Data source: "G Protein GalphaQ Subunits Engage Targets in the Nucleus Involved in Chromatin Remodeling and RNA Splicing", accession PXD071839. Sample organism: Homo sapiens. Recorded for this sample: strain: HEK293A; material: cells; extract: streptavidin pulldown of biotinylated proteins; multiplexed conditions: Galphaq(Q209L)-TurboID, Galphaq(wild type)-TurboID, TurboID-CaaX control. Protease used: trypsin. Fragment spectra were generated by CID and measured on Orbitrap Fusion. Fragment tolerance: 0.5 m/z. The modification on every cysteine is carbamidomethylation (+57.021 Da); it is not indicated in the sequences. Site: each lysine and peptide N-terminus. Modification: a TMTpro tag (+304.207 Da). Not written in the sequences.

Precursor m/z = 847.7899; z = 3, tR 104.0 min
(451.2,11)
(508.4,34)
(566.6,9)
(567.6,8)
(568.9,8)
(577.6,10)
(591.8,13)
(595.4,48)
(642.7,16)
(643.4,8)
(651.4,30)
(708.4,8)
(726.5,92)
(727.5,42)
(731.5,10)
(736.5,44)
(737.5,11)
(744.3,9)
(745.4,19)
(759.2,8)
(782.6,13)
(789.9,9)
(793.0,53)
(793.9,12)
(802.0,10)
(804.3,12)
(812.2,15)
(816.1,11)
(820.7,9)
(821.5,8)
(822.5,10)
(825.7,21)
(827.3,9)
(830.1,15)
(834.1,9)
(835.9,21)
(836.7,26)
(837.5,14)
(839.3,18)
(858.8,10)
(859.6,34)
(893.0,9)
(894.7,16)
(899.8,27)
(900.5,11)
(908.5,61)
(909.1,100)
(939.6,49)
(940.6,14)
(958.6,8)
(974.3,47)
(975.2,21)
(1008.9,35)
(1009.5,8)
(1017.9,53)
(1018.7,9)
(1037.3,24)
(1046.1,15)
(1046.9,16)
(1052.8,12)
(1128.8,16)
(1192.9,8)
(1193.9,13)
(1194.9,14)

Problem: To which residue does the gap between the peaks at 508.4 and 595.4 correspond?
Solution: A difference of 87.0 is observed; it matches serine (S), residue mass 87.0.

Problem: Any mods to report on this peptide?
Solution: No, nothing to report.

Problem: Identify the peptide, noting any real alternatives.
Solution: ISVTNEHSESTLNVMSGK
Confidence: very high

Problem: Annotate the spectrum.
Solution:
508.4 y2+
595.4 y3+
651.4 b9++
708.4 y4-H2O+
726.5 y4+
727.5 y4+ iso1
736.5 b11-H2O++
745.4 b11++
793.0 b12-H2O++
802.0 b12++
908.5 b14++
939.6 y6+
940.6 y6+ iso1
974.3 b15++
1017.9 b16++
1046.1 b17++